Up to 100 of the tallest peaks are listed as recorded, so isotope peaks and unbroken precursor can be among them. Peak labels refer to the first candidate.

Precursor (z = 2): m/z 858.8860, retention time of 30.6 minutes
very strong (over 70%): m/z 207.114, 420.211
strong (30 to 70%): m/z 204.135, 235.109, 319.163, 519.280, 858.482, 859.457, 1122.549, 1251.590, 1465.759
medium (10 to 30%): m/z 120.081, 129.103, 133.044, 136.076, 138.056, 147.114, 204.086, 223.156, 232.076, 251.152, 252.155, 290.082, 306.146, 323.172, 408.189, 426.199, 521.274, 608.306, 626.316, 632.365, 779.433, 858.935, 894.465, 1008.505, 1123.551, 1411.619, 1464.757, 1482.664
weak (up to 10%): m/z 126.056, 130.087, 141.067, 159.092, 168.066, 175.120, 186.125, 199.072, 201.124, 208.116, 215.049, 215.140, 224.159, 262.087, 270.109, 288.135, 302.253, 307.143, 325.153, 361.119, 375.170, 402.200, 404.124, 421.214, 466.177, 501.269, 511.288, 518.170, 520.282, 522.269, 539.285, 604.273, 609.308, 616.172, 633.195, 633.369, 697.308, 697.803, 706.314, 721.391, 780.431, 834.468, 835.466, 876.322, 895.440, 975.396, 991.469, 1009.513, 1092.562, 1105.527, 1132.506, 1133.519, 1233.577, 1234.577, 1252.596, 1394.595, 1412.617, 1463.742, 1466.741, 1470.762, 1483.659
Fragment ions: 147.114 y(1) +K | 204.135 y(2) +G | 319.163 y(3) +D | 420.211 y(4) +T | 519.280 y(5) +V | 632.365 y(6) +L | 779.433 y(7) +F | 894.465 y(8) +D | 1008.505 y(9) +N | 1122.549 y(10) +N | 1251.590 y(11) +E | 1411.619 y(12) +C[Carbamidomethyl] | 706.314 y(12)^2 | 1482.664 y(13) +A | 235.109 b(2) +SF | 306.146 b(3) +A | 466.177 b(4) +C[Carbamidomethyl] | 129.103 y(1)-H2O | 130.087 y(1)-NH3 | 186.125 y(2)-H2O | 402.200 y(4)-H2O | 501.269 y(5)-H2O | 991.469 y(9)-NH3 | 1105.527 y(10)-NH3 | 1233.577 y(11)-H2O | 1394.595 y(12)-NH3 | 697.308 y(12)-H2O^2 | 288.135 b(3)-H2O | 207.114 a(2) | 201.124 VT internal | 232.076 AC[Carbamidomethyl] internal | 262.087 C[Carbamidomethyl]E-CO internal | 290.082 C[Carbamidomethyl]E internal | 361.119 AC[Carbamidomethyl]E internal | 404.124 C[Carbamidomethyl]EN internal | 518.170 C[Carbamidomethyl]ENN internal | 120.081 F immonium | 133.044 C(cam) immonium | 208.116 a(2) M+1 | 421.214 y(4) M+1 | 520.282 y(5) M+1 | 633.369 y(6) M+1 | 780.431 y(7) M+1 | 1009.513 y(9) M+1 | 1123.551 y(10) M+1 | 1234.577 y(11)-H2O M+1 | 1252.596 y(11) M+1 | 1412.617 y(12) M+1 | 1483.659 y(13) M+1
Rank 1: SFAC[Carbamidomethyl]ENNDFLVTDGK
Match probability: 99%
Next best: nothing close
Modifications: carbamidomethylation on C4; Chemical formula: C73H109N19O27S; Monoisotopic mass: 1715.7461 Da; Precursor error: +6.6 ppm; Share of listed intensity explained: 60%; Cleavages seen: 13 of 14; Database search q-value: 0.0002; Protein match: Tyrosine-protein kinase receptor (ROS1, F6XJD0); Residues: 510-524; Measured neutral mass: 1715.757 Da; Order taken from the database: S1-F2

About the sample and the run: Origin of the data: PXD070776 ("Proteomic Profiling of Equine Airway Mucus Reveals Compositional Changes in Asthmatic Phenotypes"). Taxonomy: Equus caballus. The sample: material: airway mucus from bronchoalveolar lavage fluid; extract: Alcian Blue precipitated mucus pellet, FASP tryptic digest. Digestion of the proteins employed trypsin. Fragmentation: HCD; instrument: Q Exactive HF.